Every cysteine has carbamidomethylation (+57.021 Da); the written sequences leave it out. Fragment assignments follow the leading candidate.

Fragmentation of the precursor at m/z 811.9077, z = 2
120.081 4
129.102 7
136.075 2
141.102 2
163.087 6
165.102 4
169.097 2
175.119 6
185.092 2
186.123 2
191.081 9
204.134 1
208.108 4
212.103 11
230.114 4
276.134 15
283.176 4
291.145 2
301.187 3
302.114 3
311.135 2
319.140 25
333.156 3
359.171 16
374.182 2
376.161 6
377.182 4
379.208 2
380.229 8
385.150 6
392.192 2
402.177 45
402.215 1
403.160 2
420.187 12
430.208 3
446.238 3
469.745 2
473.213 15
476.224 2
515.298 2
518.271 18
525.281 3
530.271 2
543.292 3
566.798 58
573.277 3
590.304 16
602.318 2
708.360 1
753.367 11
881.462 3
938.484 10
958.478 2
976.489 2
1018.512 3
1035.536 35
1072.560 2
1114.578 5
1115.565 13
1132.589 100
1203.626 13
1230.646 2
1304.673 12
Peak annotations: y1+ +R = 175.119, y3+ +GF = 379.208, y5+ +PN = 590.304, y6+ +Y = 753.367, y7+ +K = 881.462, y8+ +G = 938.484, y8++ = 469.745, y9+ +P = 1035.536, y9++ = 518.271, y10+ +P = 1132.589, y10++ = 566.798, y11+ +A = 1203.626, y11++ = 602.318, y12+ +T = 1304.673, b1+ +[Carbamyl]-F = 191.081, b2+ +Q = 319.140, b3+ +T = 420.187, y4-NH3+ = 476.224, y5-NH3+ = 573.277, y9-NH3+ = 1018.512, y10-NH3+ = 1115.565, y13-NH3++ = 708.360, b2-NH3+ = 302.114, b3-H2O+ = 402.177, b3-NH3+ = 403.160, b4-H2O+ = 473.213, a1+ = 163.087, a2+ = 291.145, a3+ = 392.192, internal AP-CO = 141.102, internal AP = 169.097, internal GK = 186.123, internal PN = 212.103, internal QT = 230.114, internal PGK = 283.176, internal PPGK = 380.229, internal PGKY = 446.238, internal PPGKY = 543.292, immonium F = 120.081, immonium Y = 136.075
Peptide matches:
1) [Carbamyl]-FQTAPPGKYPNGFR (secure)
Theoretical neutral mass: 1621.8001 Da | Precursor error: +0.4 ppm | Intensity explained: 83% | Observed mass: 1621.801 Da | Order taken from the database: P10-N11, G12-F13

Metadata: The biological material was derived from Homo sapiens. Protease: trypsin. These are HCD spectra.